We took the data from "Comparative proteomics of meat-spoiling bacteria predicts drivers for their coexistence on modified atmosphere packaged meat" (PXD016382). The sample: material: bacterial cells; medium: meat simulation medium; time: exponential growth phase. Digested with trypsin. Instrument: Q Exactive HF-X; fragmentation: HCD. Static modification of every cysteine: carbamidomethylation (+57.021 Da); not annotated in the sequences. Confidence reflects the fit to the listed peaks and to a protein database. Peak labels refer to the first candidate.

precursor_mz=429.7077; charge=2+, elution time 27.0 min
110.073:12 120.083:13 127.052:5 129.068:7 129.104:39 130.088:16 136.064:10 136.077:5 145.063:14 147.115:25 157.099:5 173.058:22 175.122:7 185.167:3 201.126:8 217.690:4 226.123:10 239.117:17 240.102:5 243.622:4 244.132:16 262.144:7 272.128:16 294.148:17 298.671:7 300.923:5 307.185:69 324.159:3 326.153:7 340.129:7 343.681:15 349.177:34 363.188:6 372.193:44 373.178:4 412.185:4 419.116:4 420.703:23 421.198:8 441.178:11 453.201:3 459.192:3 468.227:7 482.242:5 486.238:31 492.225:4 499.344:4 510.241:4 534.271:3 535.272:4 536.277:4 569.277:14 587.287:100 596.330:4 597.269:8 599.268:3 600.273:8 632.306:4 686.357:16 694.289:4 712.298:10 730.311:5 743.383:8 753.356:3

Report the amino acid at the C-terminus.
Lysine (K).

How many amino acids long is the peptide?
8 residues in total.

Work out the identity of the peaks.
y5 at 587.287; y7++ at 372.193; y1-H2O at 129.104; y3 at 349.177; y4 at 486.238; y1 at 147.115; precursor-H2O++ at 420.703; b2 at 173.058; internal-TH at 239.117; y5++ at 294.148; a3 at 244.132; b3 at 272.128; y1-NH3 at 130.088; y6 at 686.357; y6++ at 343.681; y5-H2O at 569.277; a2 at 145.063; Imm-H at 110.073; internal-THSD at 441.178; b7 at 712.298; precursor-NH3++ at 421.198; b6 at 597.269; internal-VT at 201.126; y7 at 743.383; y2 at 262.144; internal-THS at 326.153; y4-H2O at 468.227; internal-HSD at 340.129; y7-H2O++ at 363.188; a5 at 482.242; internal-GV at 157.099; y4++ at 243.622; b5-H2O at 492.225; b4 at 373.178; b5 at 510.241; b7-H2O at 694.289

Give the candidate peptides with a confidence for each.
* DGVTHSDK: firm

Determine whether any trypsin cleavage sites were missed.
No.

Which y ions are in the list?
y1, y2, y3, y4, y5, y6 and y7.

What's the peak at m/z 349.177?
At m/z 349.177 the ion is y3, which denotes the last 3 residues (SDK), charge 1+.